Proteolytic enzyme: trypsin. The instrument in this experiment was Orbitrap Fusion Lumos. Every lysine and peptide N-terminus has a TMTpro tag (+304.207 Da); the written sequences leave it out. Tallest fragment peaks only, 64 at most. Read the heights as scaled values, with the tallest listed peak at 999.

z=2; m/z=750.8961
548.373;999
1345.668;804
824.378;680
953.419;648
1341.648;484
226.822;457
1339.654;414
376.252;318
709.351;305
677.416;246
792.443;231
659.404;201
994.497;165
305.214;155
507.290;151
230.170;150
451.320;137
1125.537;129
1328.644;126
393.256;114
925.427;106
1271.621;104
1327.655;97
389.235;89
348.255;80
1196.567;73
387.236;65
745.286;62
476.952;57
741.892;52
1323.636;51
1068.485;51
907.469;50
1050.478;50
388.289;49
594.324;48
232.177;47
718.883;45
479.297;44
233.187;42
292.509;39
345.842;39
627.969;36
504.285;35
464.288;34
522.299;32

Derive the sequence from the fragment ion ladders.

Precursor m/z 750.8961, charge 2+, neutral mass 1499.778 Da.

Stepping through the y ions from the C-terminus, beginning from water plus a proton (19.018):
y1 451.320: +432.302 = K(+304.21)
y2 548.373: +97.053 = P
y3 677.416: +129.043 = E
y4 792.443: +115.027 = D
y5 907.469: +115.026 = D
y6 994.497: +87.028 = S
y7 1125.537: +131.040 = M
MH+ minus the last y ion: 375.25 = A with the terminal +304.21

b-ion series, N-terminus onward, starting at 1.007 (a proton):
b1 376.252: +375.245 = A with the terminal +304.21
b2 507.290: +131.038 = M
b3 594.324: +87.034 = S
b4 709.351: +115.027 = D
b5 824.378: +115.027 = D
b6 953.419: +129.041 = E
b7 1050.478: +97.059 = P
From the final b ion to the whole peptide (MH+ minus water): 432.30 = K(+304.21)

The peptide comes out as AMSDDEPK, calculated mass 1499.779 Da.

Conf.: confident
Ion assignments: y2 = 548.373 | b5 = 824.378 | b6 = 953.419 | b1 = 376.252 | b4 = 709.351 | y3 = 677.416 | y4 = 792.443 | y3-H2O = 659.404 | y6 = 994.497 | cleaved tag = 305.214 | b2 = 507.290 | y1 = 451.320 | y7 = 1125.537 | a6 = 925.427 | a1 = 348.255 | precursor-H2O²⁺ = 741.892 | y5 = 907.469 | b7 = 1050.478 | b3 = 594.324 | a2 = 479.297